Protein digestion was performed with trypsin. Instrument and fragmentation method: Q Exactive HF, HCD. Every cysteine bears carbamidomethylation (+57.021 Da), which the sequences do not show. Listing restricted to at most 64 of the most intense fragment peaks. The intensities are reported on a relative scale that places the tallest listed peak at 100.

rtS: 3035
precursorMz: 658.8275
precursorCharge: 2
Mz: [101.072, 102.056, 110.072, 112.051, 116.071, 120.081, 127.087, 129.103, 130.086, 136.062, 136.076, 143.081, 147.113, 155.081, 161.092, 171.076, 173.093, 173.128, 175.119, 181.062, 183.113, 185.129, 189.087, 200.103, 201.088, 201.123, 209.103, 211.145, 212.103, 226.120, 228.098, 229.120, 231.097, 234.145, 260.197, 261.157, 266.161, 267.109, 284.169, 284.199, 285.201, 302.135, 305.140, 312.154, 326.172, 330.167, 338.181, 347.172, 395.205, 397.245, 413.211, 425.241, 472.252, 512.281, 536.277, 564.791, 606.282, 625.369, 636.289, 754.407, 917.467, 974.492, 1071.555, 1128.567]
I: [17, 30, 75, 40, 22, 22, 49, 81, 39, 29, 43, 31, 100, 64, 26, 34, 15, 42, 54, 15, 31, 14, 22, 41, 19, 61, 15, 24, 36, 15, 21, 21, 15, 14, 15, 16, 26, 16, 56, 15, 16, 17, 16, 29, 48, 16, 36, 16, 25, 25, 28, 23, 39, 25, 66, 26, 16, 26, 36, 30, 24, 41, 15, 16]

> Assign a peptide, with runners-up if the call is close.
STGPGYELVEHK, 99%

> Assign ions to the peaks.
  102.056 E immonium
  110.072 H immonium
  129.103 y1-H2O
  130.086 y1-NH3
  136.076 Y immonium
  147.113 y1
  161.092 a2
  171.076 b2-H2O
  189.087 b2
  212.103 internal-GPG
  228.098 b3-H2O
  266.161 y2-H2O
  284.169 y2
  395.205 y3-H2O
  413.211 y3
  512.281 y4
  536.277 y9^2
  564.791 y10^2
  625.369 y5
  754.407 y6
  917.467 y7
  974.492 y8
  1071.555 y9
  1128.567 y10

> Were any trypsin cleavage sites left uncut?
No.

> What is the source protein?
60S ribosomal protein L23 (CELE_F45E12.5, H2KZ52, Caenorhabditis elegans), residues 84 to 95.